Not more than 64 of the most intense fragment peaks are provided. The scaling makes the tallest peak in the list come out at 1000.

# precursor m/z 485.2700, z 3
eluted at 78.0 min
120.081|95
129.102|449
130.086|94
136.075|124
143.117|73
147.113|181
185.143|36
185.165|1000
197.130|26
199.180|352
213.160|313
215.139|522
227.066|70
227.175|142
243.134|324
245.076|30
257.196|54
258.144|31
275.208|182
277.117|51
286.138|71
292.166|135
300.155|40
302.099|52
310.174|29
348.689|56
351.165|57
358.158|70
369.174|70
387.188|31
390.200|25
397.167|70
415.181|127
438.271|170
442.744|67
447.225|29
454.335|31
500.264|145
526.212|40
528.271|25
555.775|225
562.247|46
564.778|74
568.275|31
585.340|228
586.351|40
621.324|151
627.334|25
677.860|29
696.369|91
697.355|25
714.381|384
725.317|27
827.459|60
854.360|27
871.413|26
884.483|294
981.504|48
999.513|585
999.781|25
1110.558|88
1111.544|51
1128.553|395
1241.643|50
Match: VLLEDGIEFYKK (prob. 0.99)
Chemical formula: C69H108N14O20; Theoretical neutral mass: 1452.7864 Da; Mass error: +1.2 ppm; Intensity explained: 91%; Bond coverage: 11 of 11; Protein match: Pleckstrin (PLEK, P08567); Neutral mass: 1452.788 Da; Cleavage: one end was not made by the enzyme
Peaks accounted for: Imm-F (120.081); y1-H2O (129.102); y1-NH3 (130.086); Imm-Y (136.075); y1 (147.113); a2 (185.165); int. LL-CO (199.180); b2 (213.160); int. LE-CO (215.139); int. ED-H2O (227.066); int. LL (227.175); int. LE (243.134); int. ED (245.076); y2-H2O (257.196); y2 (275.208); int. EF (277.117); int. DGI (286.138); int. YK (292.166); int. GIE (300.155); int. EDG (302.099); y5-H2O++ (348.689); int. LED (358.158); int. IEF (390.200); int. LEDG (415.181); y3 (438.271); y7++ (442.744); int. GIEF (447.225); y8++ (500.264); y9-H2O++ (555.775); y9++ (564.778); int. EFYK (568.275); y4 (585.340); y10++ (621.324); b6 (627.334); y11++ (677.860); y5-H2O (696.369); y5-NH3 (697.355); y5 (714.381); y6 (827.459); y7 (884.483); y8-H2O (981.504); y8 (999.513); y9-H2O (1110.558); y9 (1128.553); y10 (1241.643)

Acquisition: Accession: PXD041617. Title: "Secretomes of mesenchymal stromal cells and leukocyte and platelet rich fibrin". Taxonomy: Homo sapiens. Conditions of this sample: material: L-PRF conditioned medium; extract: conditioned medium, 3 kDa ultrafiltration. Enzymatic digestion was performed using trypsin. Instrument used: LTQ Orbitrap Elite. Fragmentation used: HCD.